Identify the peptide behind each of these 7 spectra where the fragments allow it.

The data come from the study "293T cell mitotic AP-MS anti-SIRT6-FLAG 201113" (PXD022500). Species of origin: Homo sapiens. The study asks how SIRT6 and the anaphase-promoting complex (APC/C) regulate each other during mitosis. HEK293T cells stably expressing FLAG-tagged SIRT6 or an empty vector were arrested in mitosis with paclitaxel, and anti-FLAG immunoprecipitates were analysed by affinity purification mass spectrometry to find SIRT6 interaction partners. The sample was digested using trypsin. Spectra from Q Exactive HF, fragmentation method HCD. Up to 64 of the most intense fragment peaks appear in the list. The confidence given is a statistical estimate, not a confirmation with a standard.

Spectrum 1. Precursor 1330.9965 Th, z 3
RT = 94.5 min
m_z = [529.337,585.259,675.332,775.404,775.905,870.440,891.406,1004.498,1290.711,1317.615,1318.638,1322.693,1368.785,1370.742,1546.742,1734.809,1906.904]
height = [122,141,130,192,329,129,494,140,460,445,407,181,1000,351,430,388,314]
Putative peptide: NNENLQQILTN[+0.9840]ATIMVVSVTASTTQGQQLSEEELER via the M+1 peak
How sure: 0.40
Close rivals: NNENLQQILTNATIMVVSVTASTTQGQQLSEEELER via the M+2 peak (confidence 0.15); NNENLQQ[+0.9840]ILTNATIMVVSVTASTTQGQQLSEEELER via the M+1 peak (confidence 0.10); NNENLQ[+0.9840]QILTNATIMVVSVTASTTQGQQLSEEELER via the M+1 peak (confidence 0.10)
Deamidation and a 13C precursor both add about 1 Da.
Identified fragments (first sequence): 585.259 -> b_5+ | 675.332 -> y_5+ | 891.406 -> y_7+ | 1004.498 -> y_8+ | 1317.615 -> y_11+ | 1318.638 -> y_24++ | 1546.742 -> y_13+ | 1734.809 -> y_15+ | 1906.904 -> y_17+

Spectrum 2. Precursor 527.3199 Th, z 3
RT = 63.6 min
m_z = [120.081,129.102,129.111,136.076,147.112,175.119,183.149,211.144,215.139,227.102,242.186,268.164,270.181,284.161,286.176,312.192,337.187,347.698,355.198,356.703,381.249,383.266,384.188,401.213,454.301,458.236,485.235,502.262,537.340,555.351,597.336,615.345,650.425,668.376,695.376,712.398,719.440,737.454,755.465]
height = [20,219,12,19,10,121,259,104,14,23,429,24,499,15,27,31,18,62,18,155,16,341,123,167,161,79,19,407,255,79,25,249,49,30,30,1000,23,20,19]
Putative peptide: [+57.0215]-VLLATLSIPITPER
How sure: 0.75
Identified fragments: 129.102 -> a_1+ | 175.119 -> y_1+ | 183.149 -> IP-CO internal | 211.144 -> IP internal | 215.139 -> TL internal | 227.102 -> PE internal | 242.186 -> a_2+ | 268.164 -> LAT-H2O internal | 270.181 -> b_2+ | 286.176 -> LAT internal | 312.192 -> PIT internal | 347.698 -> y_6-H2O++ | 356.703 -> y_6++ | 383.266 -> b_3+ | 384.188 -> y_3-NH3+ | 401.213 -> y_3+ | 454.301 -> b_4+ | 485.235 -> y_4-NH3+ | 502.262 -> y_4+ | 537.340 -> b_5-H2O+ | 555.351 -> b_5+ | 597.336 -> y_5-H2O+ | 615.345 -> y_5+ | 650.425 -> b_6-H2O+ | 695.376 -> y_6-NH3+ | 712.398 -> y_6+ | 737.454 -> b_7-H2O+ | 755.465 -> b_7+

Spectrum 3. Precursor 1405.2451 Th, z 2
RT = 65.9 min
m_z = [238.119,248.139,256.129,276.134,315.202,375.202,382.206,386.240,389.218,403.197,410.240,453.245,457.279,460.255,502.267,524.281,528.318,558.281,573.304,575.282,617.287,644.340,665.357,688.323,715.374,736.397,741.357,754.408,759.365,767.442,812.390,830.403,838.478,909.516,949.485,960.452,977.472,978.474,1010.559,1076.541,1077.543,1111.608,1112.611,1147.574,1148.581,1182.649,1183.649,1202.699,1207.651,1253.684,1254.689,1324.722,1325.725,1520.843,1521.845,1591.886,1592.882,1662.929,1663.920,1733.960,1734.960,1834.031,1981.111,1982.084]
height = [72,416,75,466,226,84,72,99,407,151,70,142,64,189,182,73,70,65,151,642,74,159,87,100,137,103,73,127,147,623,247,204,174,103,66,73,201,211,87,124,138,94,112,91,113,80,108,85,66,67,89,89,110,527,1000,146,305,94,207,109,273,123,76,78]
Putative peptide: [+57.0215]-AFLADPSAFVAAAPVAAATTAAPAAAAAPAK
How sure: 0.75
Identified fragments: 238.119 -> PSA-H2O internal | 248.139 -> a_2+ | 256.129 -> PSA internal | 276.134 -> b_2+ | 315.202 -> y_3+ | 382.206 -> PAAAA internal | 386.240 -> y_4+ | 389.218 -> b_3+ | 403.197 -> PSAF internal | 410.240 -> PVAAA internal | 453.245 -> PAAAAA internal | 457.279 -> y_5+ | 460.255 -> b_4+ | 502.267 -> PSAFV internal | 528.318 -> y_6+ | 573.304 -> PSAFVA internal | 575.282 -> b_5+ | 741.357 -> b_7-H2O+ | 759.365 -> b_7+ | 767.442 -> y_9+ | 812.390 -> b_8-H2O+ | 830.403 -> b_8+ | 838.478 -> y_10+ | 909.516 -> y_11+ | 977.472 -> b_9+ | 978.474 -> b_9+ 13C | 1010.559 -> y_12+ | 1076.541 -> b_10+ | 1077.543 -> b_10+ 13C | 1111.608 -> y_13+ | 1112.611 -> y_13+ 13C | 1147.574 -> b_11+ | 1148.581 -> b_11+ 13C | 1182.649 -> y_14+ | 1183.649 -> y_14+ 13C | 1253.684 -> y_15+ | 1254.689 -> y_15+ 13C | 1324.722 -> y_16+ | 1325.725 -> y_16+ 13C | 1520.843 -> y_18+ | 1591.886 -> y_19+ | 1662.929 -> y_20+ | 1733.960 -> y_21+

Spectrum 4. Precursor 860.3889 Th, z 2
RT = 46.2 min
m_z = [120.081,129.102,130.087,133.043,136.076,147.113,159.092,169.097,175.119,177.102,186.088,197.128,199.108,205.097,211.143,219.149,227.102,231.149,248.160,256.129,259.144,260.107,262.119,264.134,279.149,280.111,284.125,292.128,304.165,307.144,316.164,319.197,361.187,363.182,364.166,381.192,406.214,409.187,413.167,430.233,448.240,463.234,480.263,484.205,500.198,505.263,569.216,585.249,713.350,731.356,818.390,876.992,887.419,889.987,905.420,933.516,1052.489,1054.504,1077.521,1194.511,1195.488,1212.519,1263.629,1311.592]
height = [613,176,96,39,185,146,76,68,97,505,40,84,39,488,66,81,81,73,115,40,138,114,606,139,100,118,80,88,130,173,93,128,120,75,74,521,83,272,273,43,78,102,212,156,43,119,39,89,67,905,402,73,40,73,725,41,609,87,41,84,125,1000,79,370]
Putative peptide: GFGFVC[+57.0215]FSSPE[+57.0215]EATK
How sure: 0.65
Close rivals: GFGFVC[+57.0215]FSSPEE[+57.0215]ATK (confidence 0.10)
The peaks do not settle the modification site.
Identified fragments (first sequence): 120.081 -> immonium F | 129.102 -> y_1-H2O+ | 130.087 -> y_1-NH3+ | 133.043 -> immonium C(cam) | 147.113 -> y_1+ | 177.102 -> a_2+ | 205.097 -> b_2+ | 248.160 -> y_2+ | 256.129 -> PE[+57.0215]-CO internal | 260.107 -> VC[+57.0215] internal | 262.119 -> b_3+ | 284.125 -> PE[+57.0215] internal | 304.165 -> GFV internal | 319.197 -> y_3+ | 381.192 -> a_4+ | 409.187 -> b_4+ | 413.167 -> PE[+57.0215]E internal | 430.233 -> y_4-H2O+ | 448.240 -> y_4+ | 484.205 -> PE[+57.0215]EA internal | 500.198 -> SPE[+57.0215]E internal | 585.249 -> PE[+57.0215]EAT internal | 713.350 -> y_6-H2O+ | 731.356 -> y_6+ | 818.390 -> y_7+ | 887.419 -> y_8-H2O+ | 905.420 -> y_8+ | 1052.489 -> y_9+ | 1194.511 -> y_10-H2O+ | 1195.488 -> y_10-NH3+ | 1212.519 -> y_10+ | 1311.592 -> y_11+

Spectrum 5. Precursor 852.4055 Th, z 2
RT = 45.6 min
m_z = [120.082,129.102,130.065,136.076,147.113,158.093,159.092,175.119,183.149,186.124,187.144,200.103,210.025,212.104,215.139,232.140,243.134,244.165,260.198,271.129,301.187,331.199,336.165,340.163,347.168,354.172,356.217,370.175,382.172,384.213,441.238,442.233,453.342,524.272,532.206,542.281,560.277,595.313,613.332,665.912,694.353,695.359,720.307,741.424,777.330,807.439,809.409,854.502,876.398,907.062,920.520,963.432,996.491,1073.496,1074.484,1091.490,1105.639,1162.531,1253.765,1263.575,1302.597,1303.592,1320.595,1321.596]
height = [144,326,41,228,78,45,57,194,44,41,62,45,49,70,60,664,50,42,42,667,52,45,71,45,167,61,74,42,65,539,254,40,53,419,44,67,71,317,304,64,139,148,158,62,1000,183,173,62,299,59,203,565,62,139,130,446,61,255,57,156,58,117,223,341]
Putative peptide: [+27.9949]-EILGTAQSVGC[+57.0215]NVDGR
How sure: 0.90
Identified fragments: 158.093 -> y_1-NH3+ | 175.119 -> y_1+ | 200.103 -> AQ internal | 232.140 -> y_2+ | 243.134 -> a_2+ | 271.129 -> b_2+ | 347.168 -> y_3+ | 356.217 -> a_3+ | 384.213 -> b_3+ | 441.238 -> b_4+ | 524.272 -> b_5-H2O+ | 542.281 -> b_5+ | 560.277 -> y_5+ | 595.313 -> b_6-H2O+ | 720.307 -> y_6+ | 777.330 -> y_7+ | 876.398 -> y_8+ | 963.432 -> y_9+ | 1091.490 -> y_10+ | 1162.531 -> y_11+ | 1263.575 -> y_12+ | 1320.595 -> y_13+ | 1321.596 -> y_13+ 13C

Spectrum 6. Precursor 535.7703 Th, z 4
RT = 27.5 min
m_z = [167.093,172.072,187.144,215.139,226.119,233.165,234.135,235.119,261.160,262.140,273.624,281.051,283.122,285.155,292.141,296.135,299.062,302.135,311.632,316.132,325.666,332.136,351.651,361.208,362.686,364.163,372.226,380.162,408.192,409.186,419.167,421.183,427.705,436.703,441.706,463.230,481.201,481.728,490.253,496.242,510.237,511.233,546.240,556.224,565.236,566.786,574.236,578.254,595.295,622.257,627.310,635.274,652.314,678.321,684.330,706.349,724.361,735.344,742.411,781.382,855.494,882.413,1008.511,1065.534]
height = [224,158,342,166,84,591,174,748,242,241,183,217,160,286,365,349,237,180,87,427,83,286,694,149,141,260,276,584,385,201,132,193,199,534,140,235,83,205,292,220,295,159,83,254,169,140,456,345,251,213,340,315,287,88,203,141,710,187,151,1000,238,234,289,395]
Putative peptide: unidentified

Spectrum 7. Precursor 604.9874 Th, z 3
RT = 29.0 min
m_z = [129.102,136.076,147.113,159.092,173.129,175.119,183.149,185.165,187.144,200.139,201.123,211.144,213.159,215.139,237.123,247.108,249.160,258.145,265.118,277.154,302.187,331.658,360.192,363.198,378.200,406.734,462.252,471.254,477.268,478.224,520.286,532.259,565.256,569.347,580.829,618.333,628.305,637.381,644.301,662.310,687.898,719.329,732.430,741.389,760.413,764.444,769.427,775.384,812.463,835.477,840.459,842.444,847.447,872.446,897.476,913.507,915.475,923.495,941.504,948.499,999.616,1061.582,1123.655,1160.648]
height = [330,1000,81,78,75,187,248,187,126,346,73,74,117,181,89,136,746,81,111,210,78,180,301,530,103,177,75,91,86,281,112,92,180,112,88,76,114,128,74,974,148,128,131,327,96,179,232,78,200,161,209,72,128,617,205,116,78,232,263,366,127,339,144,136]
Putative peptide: IGRIED[+57.0215]VTPIPSDSTR
How sure: 0.55
Close rivals: [+57.0215]-IGRIEDVTPIPSDSTR (confidence 0.15); IGRIE[+57.0215]DVTPIPSDSTR (confidence 0.05)
The peaks do not settle the modification site.
Identified fragments (first sequence): 175.119 -> y_1+ | 331.658 -> y_6++ | 363.198 -> y_3+ | 462.252 -> b_8-H2O++ | 471.254 -> b_8++ | 478.224 -> y_4+ | 565.256 -> y_5+ | 644.301 -> y_6-H2O+ | 662.310 -> y_6+ | 741.389 -> b_6+ | 812.463 -> a_7+ | 840.459 -> b_7+ | 872.446 -> y_8+ | 913.507 -> a_8+ | 923.495 -> b_8-H2O+ | 941.504 -> b_8+